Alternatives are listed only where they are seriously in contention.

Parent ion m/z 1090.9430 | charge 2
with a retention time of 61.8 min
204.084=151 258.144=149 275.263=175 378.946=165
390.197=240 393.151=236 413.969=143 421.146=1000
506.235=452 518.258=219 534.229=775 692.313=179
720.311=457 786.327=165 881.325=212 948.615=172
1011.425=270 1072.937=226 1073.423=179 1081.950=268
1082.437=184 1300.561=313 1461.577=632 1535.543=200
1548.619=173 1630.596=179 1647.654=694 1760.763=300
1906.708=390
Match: [Gln->pyro-Glu]-QDGHLWC[Carboxymethyl]STTSNYEQDQK (confidence 90%)
Molecular formula: C91H129N25O36S | Calculated monoisotopic mass: 2179.8753 Da | Explained intensity: 78% | Bond coverage: 8 of 17 | Residues whose order the peaks leave open: Q1-H4, S8-T10, S11-E14, Q17-K18
Peak identities:
- 258.14: y2-17
- 390.20: y3
- 393.15: a4
- 421.15: b4
- 506.24: a5
- 518.26: y4
- 534.23: b5
- 692.31: a6
- 720.31: b6
- 881.33: b7
- 1011.43: y8
- 1081.95: p-18(2+)
- 1082.44: p-17(2+)
- 1300.56: y11
- 1461.58: y12
- 1647.65: y13
- 1760.76: y14
- 1906.71: b16

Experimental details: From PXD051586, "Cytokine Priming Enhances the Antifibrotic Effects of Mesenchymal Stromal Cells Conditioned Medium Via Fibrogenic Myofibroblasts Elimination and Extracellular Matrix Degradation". Source organism: Homo sapiens. Sample details: strain: adipose-derived mesenchymal stromal cells; material: conditioned medium; treatment: none (resting); extract: proteins retained on 3 kDa filter. Protease: trypsin. The instrument used was Orbitrap Fusion.